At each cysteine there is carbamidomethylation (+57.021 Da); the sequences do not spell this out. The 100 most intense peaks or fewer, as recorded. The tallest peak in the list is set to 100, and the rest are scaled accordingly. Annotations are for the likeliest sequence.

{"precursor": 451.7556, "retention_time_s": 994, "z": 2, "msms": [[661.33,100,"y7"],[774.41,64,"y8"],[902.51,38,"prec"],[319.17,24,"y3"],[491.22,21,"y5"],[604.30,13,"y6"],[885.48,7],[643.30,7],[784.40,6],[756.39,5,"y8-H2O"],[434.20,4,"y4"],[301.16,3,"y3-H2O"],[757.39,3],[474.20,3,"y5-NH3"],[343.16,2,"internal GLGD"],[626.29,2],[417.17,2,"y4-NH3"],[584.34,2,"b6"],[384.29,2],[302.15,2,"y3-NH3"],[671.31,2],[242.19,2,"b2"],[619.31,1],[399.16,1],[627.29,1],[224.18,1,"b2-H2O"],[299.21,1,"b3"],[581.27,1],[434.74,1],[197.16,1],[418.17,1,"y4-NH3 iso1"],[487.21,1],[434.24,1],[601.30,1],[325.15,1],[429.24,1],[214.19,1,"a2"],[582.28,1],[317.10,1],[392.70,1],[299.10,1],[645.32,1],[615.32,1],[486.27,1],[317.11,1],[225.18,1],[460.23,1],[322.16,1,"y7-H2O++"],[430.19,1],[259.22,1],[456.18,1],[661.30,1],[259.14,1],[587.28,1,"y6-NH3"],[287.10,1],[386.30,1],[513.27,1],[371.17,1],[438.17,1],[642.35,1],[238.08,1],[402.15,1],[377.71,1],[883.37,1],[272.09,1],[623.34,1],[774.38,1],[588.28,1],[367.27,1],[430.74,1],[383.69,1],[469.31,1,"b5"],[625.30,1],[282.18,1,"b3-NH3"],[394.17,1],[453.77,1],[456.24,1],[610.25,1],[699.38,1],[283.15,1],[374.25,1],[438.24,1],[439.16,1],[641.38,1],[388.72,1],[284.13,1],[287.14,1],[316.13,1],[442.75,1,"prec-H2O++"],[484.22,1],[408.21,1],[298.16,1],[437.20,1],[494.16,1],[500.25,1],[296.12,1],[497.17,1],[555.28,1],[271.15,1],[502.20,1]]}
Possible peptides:
1. KLGLGDGSR (confidence 0.99)
Molecular formula: C37H67N13O13 | Error: -1.6 ppm | Share of listed intensity explained: 79% | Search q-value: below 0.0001 | Protein's organism: Caulobacter vibrioides | Precursor neutral mass: 901.497 Da

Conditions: Source species: Caulobacter vibrioides NA1000. Conditions of this sample: strain: NA1000; material: whole cells. Peptides were produced with trypsin as the protease. Analysis was carried out on timsTOF Pro.